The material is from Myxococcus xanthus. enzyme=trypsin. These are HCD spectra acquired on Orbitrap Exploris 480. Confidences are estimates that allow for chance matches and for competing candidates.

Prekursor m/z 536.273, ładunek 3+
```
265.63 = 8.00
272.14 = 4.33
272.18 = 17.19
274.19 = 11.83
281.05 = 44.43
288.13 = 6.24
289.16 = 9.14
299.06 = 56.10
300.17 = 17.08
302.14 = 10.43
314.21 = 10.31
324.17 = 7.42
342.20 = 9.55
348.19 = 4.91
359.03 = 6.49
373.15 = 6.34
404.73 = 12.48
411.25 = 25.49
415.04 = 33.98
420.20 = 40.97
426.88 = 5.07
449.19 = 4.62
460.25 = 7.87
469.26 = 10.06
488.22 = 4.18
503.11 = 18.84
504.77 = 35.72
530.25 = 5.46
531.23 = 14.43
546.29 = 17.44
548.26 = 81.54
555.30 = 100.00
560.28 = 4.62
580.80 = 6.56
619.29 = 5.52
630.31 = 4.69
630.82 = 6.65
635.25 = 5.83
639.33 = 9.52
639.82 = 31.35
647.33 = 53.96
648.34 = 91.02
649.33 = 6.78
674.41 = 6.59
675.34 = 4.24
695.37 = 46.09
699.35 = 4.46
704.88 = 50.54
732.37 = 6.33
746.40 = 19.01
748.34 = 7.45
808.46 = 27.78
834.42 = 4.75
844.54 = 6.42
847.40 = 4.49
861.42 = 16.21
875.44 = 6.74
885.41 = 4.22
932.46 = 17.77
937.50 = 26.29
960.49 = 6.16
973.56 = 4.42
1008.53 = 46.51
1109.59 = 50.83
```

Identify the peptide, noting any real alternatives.
ILDFWGEVVQMNR
Probability correct: 0.99

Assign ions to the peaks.
| m/z | ion |
|---|---|
| 289.16 | y2 |
| 420.20 | y3 |
| 548.26 | y4 |
| 647.33 | y5 |
| 324.17 | y5^2 |
| 746.40 | y6 |
| 875.44 | y7 |
| 932.46 | y8 |
| 342.20 | b3 |
| 675.34 | b5 |
| 732.37 | b6 |
| 861.42 | b7 |
| 960.49 | b8 |
| 530.25 | y4-H2O |
| 531.23 | y4-NH3 |
| 630.31 | y5-NH3 |
| 314.21 | a3 |
| 373.15 | int WGE |
| 449.19 | int DFW |
Apparently also in the isolation window: SLLWTAELFHHVR/3 at m/z 536.96, with y2 274.19, y3 411.25, y5 695.37, y6 808.46, y7 937.50, y8 1008.53, y9 1109.59